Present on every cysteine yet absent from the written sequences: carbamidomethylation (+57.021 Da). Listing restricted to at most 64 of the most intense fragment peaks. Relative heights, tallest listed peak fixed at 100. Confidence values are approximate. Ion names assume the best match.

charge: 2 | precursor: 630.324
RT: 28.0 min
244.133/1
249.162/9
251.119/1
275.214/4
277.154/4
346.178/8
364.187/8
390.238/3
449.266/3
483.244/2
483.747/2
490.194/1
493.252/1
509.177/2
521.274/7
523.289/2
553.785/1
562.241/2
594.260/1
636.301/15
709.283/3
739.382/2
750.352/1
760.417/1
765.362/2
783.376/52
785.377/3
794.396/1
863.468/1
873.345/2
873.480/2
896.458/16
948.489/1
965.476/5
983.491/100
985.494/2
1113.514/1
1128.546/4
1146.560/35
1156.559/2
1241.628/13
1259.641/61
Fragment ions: 390.24 y3 +DKK | 521.27 y4 +M | 636.30 y5 +D | 783.38 y6 +F | 896.46 y7 +I | 983.49 y8 +S | 1146.56 y9 +Y | 277.15 b2 +LY | 364.19 b3 +S | 1113.51 b9 | 765.36 y6-H2O | 965.48 y8-H2O | 483.24 y8-H2O++ | 1128.55 y9-H2O | 346.18 b3-H2O | 249.16 a2 | 1259.64 parent | 490.19 internal-DMDK
Best candidate: LYSIFDMDKK
P(correct): 0.99
Modified residues: none
Formula: C58H90N12O17S
Monoisotopic mass: 1258.6268 Da
Explained intensity: 86%
Backbone bonds with an ion: 8 of 9
Residues the ladder does not order: D8-K9

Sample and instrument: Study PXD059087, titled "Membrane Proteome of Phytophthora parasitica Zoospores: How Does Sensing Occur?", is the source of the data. Sample: Phytophthora nicotianae. Enzymatic digestion was performed using trypsin. Data were collected on timsTOF Pro.